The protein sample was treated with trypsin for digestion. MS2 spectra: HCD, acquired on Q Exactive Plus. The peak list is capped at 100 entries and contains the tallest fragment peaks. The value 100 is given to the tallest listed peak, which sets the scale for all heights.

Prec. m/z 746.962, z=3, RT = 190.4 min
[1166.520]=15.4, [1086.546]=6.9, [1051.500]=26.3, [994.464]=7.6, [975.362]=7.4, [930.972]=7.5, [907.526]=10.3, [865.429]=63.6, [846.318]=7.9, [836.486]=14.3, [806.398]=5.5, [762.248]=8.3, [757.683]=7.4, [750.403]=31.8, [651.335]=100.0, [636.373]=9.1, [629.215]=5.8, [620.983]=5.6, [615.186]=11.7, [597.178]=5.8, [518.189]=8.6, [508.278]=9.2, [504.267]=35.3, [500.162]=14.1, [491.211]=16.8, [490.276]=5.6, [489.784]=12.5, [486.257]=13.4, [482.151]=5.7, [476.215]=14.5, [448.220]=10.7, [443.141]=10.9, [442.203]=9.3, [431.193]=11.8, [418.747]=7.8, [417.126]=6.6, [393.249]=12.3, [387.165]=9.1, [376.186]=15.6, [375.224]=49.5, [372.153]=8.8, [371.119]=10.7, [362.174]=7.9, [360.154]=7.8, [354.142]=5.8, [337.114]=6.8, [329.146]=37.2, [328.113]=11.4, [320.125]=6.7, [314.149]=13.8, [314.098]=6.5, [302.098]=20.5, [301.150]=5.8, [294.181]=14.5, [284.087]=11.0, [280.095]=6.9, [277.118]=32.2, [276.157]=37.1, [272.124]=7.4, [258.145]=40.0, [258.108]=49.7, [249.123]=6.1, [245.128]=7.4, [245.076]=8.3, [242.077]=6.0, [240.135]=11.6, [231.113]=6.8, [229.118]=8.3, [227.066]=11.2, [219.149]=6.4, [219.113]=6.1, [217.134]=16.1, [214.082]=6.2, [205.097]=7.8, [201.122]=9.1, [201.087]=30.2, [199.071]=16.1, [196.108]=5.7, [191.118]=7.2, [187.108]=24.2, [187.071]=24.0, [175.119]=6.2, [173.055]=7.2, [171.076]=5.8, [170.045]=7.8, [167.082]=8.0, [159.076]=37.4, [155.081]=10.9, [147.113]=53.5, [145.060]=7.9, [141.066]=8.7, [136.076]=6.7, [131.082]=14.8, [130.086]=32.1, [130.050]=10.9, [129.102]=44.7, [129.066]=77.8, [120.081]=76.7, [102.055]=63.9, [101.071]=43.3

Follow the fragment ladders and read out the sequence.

The neutral mass calculated from the precursor m/z 746.962 and charge 3+ is 2237.864 Da.

Reading the y ions from the C-terminus, with water plus a proton (19.018) as the start:
y1 147.113: +128.095 = K
y2 276.157: +129.044 = E
y3 375.224: +99.067 = V
y4 504.267: +129.043 = E
y5 651.335: +147.068 = F
y6 750.403: +99.068 = V
y7 865.429: +115.026 = D
y8 994.464: +129.035 = E
y9 1051.500: +57.036 = G
y10 1166.520: +115.020 = D
From the final y ion to the full peptide (MH+): 1072.35 = a stretch that the mass alone does not identify

b series, N-terminal residue first, counted from a proton (1.007):
b? 129.066: +128.059 = a gap consistent with Q, or A + G
b? 258.108: +129.042 = E
b? 329.146: +71.038 = A
b? 476.215: +147.069 = F

Across the two ladders, b 476.215 to the complement of y 1166.520: 597.14 = a stretch that the mass alone does not identify

Combined: {128.059}EAF{597.14}DGEDVFEVEK. These steps give only the mass of each gap.

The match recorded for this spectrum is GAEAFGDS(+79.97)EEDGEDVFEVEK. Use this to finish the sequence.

128.059 Da is GA, whose residues add up to 128.059.
597.14 Da is GDS(+79.97)EE, whose residues add up to 597.132.
Peptide mass: 2237.853 Da (calculated).

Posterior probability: 99%
Marked peaks:
101.07,a2+
102.06,immonium E
120.08,immonium F
129.07,b2+
129.10,y1-H2O+
130.09,y1-NH3+
145.06,int GD-CO
147.11,y1+
159.08,int GE-CO
173.06,int GD
187.07,int GE
191.12,int AF-CO
201.09,int AE
201.12,int EV-CO
205.10,int FG
219.11,int AF
227.07,int ED-H2O
229.12,int EV
245.08,int ED
249.12,int FE-CO
258.11,b3+
258.15,y2-H2O+
272.12,int AEA
276.16,y2+
277.12,int FE
284.09,int EDG-H2O
301.15,a4+
302.10,int EDG
320.13,int FGD
329.15,b4+
362.17,int DVF
375.22,y3+
376.19,int VFE
417.13,int DGED
448.22,a5+
476.22,b5+
486.26,y4-H2O+
491.21,int EDVF
504.27,y4+
651.34,y5+
750.40,y6+
865.43,y7+
975.36,b10-H3PO4+
994.46,y8+
1051.50,y9+
1166.52,y10+